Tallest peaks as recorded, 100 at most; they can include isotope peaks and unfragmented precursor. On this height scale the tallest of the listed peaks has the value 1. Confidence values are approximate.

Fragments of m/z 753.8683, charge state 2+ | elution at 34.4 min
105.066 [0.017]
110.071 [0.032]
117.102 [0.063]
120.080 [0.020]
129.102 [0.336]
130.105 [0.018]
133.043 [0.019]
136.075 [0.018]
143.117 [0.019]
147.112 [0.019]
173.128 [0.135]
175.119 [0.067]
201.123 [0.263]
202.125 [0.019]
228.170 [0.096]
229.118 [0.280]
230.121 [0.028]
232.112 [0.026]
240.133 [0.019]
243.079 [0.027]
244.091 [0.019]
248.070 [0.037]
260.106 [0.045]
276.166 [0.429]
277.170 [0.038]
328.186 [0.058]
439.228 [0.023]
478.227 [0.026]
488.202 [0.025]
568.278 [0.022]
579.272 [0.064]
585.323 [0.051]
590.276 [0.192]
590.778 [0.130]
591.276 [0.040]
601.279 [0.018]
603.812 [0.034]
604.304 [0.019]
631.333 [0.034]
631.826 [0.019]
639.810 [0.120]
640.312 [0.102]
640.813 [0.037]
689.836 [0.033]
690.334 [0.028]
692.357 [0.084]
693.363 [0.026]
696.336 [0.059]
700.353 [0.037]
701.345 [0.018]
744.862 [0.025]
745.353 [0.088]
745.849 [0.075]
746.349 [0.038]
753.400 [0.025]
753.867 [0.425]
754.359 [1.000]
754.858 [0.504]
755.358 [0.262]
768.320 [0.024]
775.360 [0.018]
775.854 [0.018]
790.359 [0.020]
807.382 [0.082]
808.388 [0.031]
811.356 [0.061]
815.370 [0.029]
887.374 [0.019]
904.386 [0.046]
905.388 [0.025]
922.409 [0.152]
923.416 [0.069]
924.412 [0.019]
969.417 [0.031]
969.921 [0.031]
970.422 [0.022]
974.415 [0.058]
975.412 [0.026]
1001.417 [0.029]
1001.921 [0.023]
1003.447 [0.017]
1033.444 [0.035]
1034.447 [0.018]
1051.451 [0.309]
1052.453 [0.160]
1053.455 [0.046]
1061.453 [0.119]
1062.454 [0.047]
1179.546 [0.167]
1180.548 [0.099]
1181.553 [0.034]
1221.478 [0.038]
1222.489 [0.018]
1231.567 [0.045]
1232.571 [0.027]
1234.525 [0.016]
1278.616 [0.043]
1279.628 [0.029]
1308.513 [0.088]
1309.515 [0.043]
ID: DIVKEDDITSDTR
Posterior probability: 99%
Modified residues: none; Error: +0.7 ppm; Explained intensity: 53%; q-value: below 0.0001; Order not shown by the fragments: D1-I2, S10-D11
Fragment matches: y1 = 175.119, a2 = 201.123, a2 M+1 = 202.125, int. VK = 228.170, b2 = 229.118, b2 M+1 = 230.121, y2 = 276.166, y2 M+1 = 277.170, b3 = 328.186, y4 = 478.227, y5 = 579.272, b5 = 585.323, y10^2 = 590.276, y10^2 M+1 = 590.778, y10^2 M+2 = 591.276, y11^2 = 639.810, y11^2 M+1 = 640.312, y11^2 M+2 = 640.813, y6 = 692.357, y6 M+1 = 693.363, b6 = 700.353, precursor-H2O^2 = 744.862, precursor-NH3^2 = 745.353, precursor-NH3^2 M+1 = 745.849, precursor-NH3^2 M+2 = 746.349, precursor^2 = 753.867, y7-NH3 = 790.359, y7 = 807.382, y7 M+1 = 808.388, b7 = 815.370, y8 = 922.409, y8 M+1 = 923.416, y8 M+2 = 924.412, y9-H2O = 1033.444, y9-H2O M+1 = 1034.447, y9 = 1051.451, y9 M+1 = 1052.453, y9 M+2 = 1053.455, y10 = 1179.546, y10 M+1 = 1180.548, y10 M+2 = 1181.553, b11 = 1231.567, b11 M+1 = 1232.571, y11 = 1278.616, y11 M+1 = 1279.628
Likely co-fragmented peptide: SLSC(+57.02)SYDQETYR, 2+, precursor 754.82. Ions: y3 = 439.228, y6 = 811.356, y7 = 974.415, y8 = 1061.453, y9 = 1221.478, y10 = 1308.513

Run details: The sample was sourced from Nasonia vitripennis. The peptides come from proteins digested with trypsin. Data acquired on Q Exactive HF.